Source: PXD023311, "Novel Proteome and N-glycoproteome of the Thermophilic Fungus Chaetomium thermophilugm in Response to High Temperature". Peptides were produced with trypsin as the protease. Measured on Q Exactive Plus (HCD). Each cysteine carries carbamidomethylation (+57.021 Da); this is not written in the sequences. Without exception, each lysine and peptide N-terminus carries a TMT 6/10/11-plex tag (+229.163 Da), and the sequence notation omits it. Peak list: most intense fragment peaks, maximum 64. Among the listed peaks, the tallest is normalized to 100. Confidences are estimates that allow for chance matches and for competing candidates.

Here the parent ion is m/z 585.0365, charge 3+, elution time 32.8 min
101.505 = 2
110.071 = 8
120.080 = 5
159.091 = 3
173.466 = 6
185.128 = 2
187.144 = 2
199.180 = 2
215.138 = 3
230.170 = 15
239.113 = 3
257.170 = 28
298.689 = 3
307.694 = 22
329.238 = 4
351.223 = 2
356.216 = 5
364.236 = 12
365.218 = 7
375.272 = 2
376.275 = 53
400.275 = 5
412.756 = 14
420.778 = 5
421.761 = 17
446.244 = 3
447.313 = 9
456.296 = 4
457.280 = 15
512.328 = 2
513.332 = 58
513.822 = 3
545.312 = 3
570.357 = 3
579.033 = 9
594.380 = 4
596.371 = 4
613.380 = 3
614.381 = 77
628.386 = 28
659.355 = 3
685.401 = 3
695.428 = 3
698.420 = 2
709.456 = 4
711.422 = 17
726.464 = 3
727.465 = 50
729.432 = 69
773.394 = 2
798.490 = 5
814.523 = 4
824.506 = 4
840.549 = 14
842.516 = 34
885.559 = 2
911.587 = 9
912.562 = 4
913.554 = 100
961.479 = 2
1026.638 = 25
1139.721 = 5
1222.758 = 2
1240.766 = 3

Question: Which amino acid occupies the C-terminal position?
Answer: K, lysine.

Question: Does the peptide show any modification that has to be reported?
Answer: No modification to report.

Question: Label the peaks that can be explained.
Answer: 376.275 y1 +K, 513.332 y2 +H, 257.170 y2^2, 614.381 y3 +T, 307.694 y3^2, 727.465 y4 +L, 364.236 y4^2, 840.549 y5 +I, 420.778 y5^2, 911.587 y6 +A, 456.296 y6^2, 329.238 b1 +V, 400.275 b2 +A, 628.386 b4 +LD, 729.432 b5 +T, 842.516 b6 +L, 913.554 b7 +A, 1026.638 b8 +I, 1139.721 b9 +L, 1240.766 b10 +T, 596.371 y3-H2O, 298.689 y3-H2O^2, 709.456 y4-H2O, 711.422 b5-H2O, 824.506 b6-H2O, 1222.758 b10-H2O, 814.523 a6, 885.559 a7, 579.033 prec-H2O^3, 185.128 internal AL, 187.144 internal TL-CO, 215.138 internal TL, 239.113 internal TH, 110.071 imm. H, 230.170 whole tag

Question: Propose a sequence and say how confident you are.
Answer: VALDTLAILTHK
Match confidence: 99%

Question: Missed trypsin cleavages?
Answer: There are none.

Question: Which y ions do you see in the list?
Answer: y1, y2, y3, y4, y5 and y6.

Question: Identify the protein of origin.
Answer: ARID domain-containing protein (CTHT_0020070, G0S385, Chaetomium thermophilum), residues 807 to 818.

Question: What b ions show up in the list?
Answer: b1, b2, b4, b5, b6, b7, b8, b9 and b10.